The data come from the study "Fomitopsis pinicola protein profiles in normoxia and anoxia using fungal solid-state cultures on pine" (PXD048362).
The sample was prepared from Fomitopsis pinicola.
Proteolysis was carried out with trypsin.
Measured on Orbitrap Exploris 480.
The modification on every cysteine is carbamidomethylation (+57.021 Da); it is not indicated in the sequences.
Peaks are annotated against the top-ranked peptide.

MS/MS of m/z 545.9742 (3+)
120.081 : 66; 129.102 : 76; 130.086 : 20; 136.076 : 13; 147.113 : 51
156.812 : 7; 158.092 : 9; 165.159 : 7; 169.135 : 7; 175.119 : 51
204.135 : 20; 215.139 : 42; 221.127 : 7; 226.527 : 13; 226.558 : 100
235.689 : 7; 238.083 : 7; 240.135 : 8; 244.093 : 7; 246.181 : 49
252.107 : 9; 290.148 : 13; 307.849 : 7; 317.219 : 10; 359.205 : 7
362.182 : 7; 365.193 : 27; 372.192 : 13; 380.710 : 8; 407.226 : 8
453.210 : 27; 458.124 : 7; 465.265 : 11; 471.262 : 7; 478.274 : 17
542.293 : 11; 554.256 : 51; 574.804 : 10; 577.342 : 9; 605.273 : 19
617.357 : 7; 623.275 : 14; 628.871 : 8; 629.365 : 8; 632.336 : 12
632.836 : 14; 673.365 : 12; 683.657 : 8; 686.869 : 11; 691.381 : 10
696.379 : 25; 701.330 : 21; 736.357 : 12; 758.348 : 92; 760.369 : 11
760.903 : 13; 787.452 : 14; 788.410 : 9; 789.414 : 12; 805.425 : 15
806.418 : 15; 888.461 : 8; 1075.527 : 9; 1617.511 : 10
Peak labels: y1 +K 147.113, y2 +V 246.181, y5 +KQD 617.357, y7 +GL 787.452, y11(2+) 628.871, y12(3+) +H 465.265, b5 623.275, b6 +I 736.357, y1-H2O 129.102, y1-NH3 130.086, y4-H2O 471.262, b3-H2O 362.182, b5-H2O 605.273, b8-H2O 888.461, b12-H2O(2+) 686.869, a2 215.139
Potential peptides: {"EIHNEILGLKQDVK": 0.99}
Formula: C72H122N20O23; Monoisotopic mass: 1634.8992 Da; Backbone bonds with an ion: 8 of 13; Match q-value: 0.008; Protein match: Enhancer of mRNA-decapping protein 4 WD40 repeat region domain-containing protein (FOMPIDRAFT_1026825, S8ESN7)
Further peaks fit a co-eluting peptide: LNHIVNNAGFTYDR, 3+, precursor 545.27. Ions: y1 175.119, b3 365.193, y3 453.210, b4 478.274, y4 554.256, b5 577.342, b6 691.381, b7 805.425